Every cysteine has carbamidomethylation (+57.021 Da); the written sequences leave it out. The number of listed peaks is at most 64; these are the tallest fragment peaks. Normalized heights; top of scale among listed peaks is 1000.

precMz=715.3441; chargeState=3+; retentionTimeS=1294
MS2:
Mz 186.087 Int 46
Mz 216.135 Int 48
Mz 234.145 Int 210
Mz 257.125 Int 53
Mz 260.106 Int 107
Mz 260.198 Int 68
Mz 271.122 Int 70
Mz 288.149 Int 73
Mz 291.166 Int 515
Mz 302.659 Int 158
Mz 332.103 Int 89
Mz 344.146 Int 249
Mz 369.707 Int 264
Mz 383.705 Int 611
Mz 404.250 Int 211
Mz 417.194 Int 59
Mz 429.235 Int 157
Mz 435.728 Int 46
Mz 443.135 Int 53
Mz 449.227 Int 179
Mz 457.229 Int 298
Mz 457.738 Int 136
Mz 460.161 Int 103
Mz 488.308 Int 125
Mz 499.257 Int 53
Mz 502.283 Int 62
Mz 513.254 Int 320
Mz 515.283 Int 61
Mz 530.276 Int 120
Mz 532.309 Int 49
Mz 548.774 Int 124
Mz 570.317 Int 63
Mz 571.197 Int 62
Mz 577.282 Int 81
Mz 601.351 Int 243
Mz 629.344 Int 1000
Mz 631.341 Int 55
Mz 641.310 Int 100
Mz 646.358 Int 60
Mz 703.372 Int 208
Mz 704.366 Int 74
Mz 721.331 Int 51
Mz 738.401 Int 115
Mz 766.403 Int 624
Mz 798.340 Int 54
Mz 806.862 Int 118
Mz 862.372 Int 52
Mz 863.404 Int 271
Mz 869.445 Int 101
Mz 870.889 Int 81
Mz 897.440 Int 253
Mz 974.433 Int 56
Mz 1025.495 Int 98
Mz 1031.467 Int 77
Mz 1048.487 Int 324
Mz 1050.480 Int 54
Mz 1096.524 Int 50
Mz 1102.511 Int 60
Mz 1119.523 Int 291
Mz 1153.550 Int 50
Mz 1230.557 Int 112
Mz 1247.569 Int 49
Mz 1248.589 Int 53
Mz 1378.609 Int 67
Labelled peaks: y2 = 234.145 | y3 = 291.166 | y4 = 404.250 | y5 = 532.309 | y6 = 646.358 | y7 = 703.372 | y8 = 863.404 | y10 = 1048.487 | y11 = 1119.523 | y12 = 1247.569 | y13 = 1378.609 | b2 = 288.149 | b3 = 417.194 | b4 = 530.276 | b5 = 629.344 | b6 = 766.403 | b6++ = 383.705 | b7 = 897.440 | b7++ = 449.227 | b8 = 1025.495 | b8++ = 513.254 | b9++ = 548.774 | b10 = 1153.550 | b10++ = 577.282 | b11++ = 641.310 | b12++ = 721.331 | b14++ = 806.862 | b15++ = 870.889 | y2-H2O = 216.135 | y5-NH3 = 515.283 | y9-NH3 = 974.433 | y10-NH3 = 1031.467 | y12-NH3 = 1230.557 | b2-NH3 = 271.122 | b4-NH3++ = 257.125 | b14-NH3++ = 798.340 | b15-NH3++ = 862.372 | a4 = 502.283 | a5 = 601.351 | a7 = 869.445 | internal GQ = 186.087 | internal MQ = 260.106 | internal CGN = 332.103 | internal QCGN = 460.161
Assignment: MRELVHMQAGQCGNQIGSK
Match probability: 99%
Close rivals: none
Calculated monoisotopic mass: 2143.0085 Da | Error: +0.9 ppm | Intensity explained: 77% | Backbone bonds with an ion: 16 of 18 | Protein match: Tubulin beta-3 chain (TUB-3, Q9NFZ5) | Observed mass: 2143.010 Da

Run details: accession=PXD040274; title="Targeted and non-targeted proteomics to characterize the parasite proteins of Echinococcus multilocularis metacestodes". The sample originates from Echinococcus multilocularis. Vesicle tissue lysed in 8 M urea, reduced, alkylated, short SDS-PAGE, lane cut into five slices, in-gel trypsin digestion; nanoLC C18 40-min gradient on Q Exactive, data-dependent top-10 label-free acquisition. Recorded for this sample: material: metacestode vesicle tissue; method: nanoLC C18, Q Exactive, data-dependent label-free. Enzyme used for proteolysis: trypsin. Fragmentation | HCD.